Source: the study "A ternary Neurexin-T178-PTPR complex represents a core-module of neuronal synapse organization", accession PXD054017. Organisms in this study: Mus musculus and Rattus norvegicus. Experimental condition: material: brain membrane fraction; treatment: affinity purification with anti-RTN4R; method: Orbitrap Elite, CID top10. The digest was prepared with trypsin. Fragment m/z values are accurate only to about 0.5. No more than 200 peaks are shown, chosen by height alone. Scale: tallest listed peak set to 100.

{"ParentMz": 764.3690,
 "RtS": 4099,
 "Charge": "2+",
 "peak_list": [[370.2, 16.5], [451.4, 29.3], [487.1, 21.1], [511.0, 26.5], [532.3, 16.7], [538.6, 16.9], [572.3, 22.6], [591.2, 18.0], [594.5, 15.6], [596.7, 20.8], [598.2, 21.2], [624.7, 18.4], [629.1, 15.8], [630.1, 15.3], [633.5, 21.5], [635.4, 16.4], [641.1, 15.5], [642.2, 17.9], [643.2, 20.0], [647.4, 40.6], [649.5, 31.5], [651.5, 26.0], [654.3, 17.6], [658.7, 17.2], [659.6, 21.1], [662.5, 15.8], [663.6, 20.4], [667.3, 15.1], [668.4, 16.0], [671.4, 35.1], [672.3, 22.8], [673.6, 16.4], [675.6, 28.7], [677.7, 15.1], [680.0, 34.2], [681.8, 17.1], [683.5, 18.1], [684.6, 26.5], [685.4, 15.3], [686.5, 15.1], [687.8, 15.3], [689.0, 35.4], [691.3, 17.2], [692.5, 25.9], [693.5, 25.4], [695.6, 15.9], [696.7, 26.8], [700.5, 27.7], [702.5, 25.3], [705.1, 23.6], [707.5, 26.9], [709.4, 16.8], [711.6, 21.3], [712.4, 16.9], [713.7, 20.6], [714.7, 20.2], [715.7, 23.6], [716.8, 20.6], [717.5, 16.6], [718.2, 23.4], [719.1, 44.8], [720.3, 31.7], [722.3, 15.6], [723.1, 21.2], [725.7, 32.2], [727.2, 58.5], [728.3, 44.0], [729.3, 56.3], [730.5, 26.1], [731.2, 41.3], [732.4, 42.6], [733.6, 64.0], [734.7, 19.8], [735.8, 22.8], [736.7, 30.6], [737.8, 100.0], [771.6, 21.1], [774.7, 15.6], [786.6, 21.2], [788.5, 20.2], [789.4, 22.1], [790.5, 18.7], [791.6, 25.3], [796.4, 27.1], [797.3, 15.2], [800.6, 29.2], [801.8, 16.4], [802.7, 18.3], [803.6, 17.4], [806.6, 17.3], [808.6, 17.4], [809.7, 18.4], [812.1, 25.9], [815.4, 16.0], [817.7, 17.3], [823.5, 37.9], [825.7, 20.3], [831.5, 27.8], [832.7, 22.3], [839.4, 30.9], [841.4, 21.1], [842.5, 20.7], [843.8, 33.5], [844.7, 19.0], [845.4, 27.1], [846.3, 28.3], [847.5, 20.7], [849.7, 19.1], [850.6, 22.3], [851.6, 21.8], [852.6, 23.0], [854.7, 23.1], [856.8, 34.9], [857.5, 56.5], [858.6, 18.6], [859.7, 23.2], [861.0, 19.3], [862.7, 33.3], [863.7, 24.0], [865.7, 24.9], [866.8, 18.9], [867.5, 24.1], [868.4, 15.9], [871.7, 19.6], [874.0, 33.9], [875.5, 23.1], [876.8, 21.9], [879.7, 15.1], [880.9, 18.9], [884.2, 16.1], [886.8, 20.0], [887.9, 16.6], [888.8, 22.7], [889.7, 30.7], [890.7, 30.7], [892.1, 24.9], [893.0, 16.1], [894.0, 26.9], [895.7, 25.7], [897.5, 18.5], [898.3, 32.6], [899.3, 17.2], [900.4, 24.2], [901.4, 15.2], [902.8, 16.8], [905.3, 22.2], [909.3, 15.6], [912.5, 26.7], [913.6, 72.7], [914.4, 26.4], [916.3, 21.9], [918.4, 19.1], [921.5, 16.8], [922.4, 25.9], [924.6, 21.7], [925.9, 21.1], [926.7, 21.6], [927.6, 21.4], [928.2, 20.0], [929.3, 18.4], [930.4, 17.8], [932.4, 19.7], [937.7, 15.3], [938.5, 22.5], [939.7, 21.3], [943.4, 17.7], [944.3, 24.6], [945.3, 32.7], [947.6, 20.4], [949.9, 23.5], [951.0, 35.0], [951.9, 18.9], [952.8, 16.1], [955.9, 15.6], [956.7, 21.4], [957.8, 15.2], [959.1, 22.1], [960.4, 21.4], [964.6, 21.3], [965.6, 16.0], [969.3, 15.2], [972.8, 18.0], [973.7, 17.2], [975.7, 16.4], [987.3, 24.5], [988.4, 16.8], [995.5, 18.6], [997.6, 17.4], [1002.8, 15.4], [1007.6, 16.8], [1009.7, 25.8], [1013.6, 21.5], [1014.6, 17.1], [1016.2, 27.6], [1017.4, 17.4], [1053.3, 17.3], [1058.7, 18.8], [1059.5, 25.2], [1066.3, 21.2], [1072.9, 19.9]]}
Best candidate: [+27.9949]-IVESDVGDSFYIR
Confidence: outside chance, 30%
Observed mass: 1526.723 Da
Identified fragments:
857.5,y7
671.4,b6
451.4,y3
572.3,b5
956.7,y8
858.6,y7 isotope
370.2,b3
957.8,y8 isotope